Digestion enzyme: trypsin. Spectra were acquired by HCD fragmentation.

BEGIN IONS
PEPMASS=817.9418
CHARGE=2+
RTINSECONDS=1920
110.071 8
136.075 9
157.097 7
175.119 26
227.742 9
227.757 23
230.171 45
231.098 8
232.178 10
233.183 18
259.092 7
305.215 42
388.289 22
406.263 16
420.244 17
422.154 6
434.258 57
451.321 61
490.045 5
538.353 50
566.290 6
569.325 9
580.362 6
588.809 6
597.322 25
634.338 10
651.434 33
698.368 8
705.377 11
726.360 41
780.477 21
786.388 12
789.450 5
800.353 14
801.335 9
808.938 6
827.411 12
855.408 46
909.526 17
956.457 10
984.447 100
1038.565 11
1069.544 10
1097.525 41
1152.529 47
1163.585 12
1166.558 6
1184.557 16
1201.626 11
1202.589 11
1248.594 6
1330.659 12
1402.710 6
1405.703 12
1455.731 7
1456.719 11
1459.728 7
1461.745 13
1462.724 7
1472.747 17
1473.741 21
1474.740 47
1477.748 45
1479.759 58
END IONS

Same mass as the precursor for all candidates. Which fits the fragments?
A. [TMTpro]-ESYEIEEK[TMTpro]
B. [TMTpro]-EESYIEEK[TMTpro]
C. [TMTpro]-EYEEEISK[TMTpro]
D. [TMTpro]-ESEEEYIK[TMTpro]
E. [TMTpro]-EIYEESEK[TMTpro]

C; [TMTpro]-EYEEEISK[TMTpro]. A count of matched b and y ions gives 5 for A, 5 for B, 14 for C, 4 for D and 5 for E.

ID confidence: 99%
Fragment ions:
* 136.075 = imm. Y
* 231.098 = int. EE-28
* 259.092 = int. EE
* 305.215 = whole tag
* 406.263 = a1
* 422.154 = int. YEE
* 434.258 = b1
* 451.321 = y1
* 538.353 = y2
* 569.325 = a2
* 597.322 = b2
* 651.434 = y3
* 698.368 = a3
* 726.360 = b3
* 780.477 = y4
* 808.938 = precursor-18^2+
* 827.411 = a4
* 855.408 = b4
* 909.526 = y5
* 956.457 = a5
* 984.447 = b5
* 1038.565 = y6
* 1069.544 = a6
* 1097.525 = b6
* 1166.558 = b7-18
* 1184.557 = b7
* 1201.626 = y7